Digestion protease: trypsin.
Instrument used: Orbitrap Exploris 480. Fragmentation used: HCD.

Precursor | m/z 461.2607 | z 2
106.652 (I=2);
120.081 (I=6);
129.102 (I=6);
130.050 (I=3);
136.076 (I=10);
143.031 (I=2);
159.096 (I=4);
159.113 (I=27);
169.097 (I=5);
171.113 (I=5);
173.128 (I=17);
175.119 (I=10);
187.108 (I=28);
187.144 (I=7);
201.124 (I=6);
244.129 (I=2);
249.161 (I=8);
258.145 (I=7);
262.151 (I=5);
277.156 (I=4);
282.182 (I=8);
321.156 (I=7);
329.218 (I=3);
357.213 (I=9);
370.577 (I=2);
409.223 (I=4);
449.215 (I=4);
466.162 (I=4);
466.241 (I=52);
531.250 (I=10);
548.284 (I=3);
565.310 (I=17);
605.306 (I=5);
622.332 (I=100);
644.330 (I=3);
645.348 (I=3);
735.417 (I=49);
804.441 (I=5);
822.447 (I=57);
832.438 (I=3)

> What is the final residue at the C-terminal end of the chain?
That is arginine (R).

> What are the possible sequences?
{"VSLGVGAYR": "secure, 99%"}

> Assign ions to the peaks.
imm Y (136.076), a2 (159.113), b2-H2O (169.097), internal LG (171.113), internal SL-CO (173.128), y1 (175.119), b2 (187.108), internal SL (201.124), internal SLG (258.145), b3-H2O (282.182), y2-NH3 (321.156), a4 (329.218), b4 (357.213), y3 (409.223), y4-NH3 (449.215), y4 (466.241), y5-NH3 (548.284), y5 (565.310), y6-NH3 (605.306), y6 (622.332), y7 (735.417), y8-H2O (804.441), y8 (822.447)

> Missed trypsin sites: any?
The peptide contains none.

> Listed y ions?
y1, y3, y4, y5, y6, y7 and y8.